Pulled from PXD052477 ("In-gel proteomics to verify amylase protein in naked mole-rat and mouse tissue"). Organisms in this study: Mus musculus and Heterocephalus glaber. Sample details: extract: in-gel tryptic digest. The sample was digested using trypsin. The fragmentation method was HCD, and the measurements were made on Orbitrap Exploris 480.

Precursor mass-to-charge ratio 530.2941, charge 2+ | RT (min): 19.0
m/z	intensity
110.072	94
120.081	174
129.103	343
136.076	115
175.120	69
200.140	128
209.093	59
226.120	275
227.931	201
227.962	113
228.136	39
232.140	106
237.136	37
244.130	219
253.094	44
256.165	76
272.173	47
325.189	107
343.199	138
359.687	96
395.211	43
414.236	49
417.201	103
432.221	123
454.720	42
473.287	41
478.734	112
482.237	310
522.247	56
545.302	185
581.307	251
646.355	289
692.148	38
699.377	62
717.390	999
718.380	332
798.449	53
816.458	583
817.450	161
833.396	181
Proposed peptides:
- DKVATLAEGR [99%]
PTMs: none
Molecular formula: C44H78N14O16
Matched intensity: 50%
Bonds covered: 7 of 9
Measured neutral mass: 1058.574 Da
Peaks accounted for: y1 175.120; b2-H2O 226.120; y2 232.140; b2 244.130; b3-H2O 325.189; b3 343.199; b4 414.236; y4 432.221; y5 545.302; y6 646.355; y7-H2O 699.377; y7 717.390; y8-H2O 798.449; y8 816.458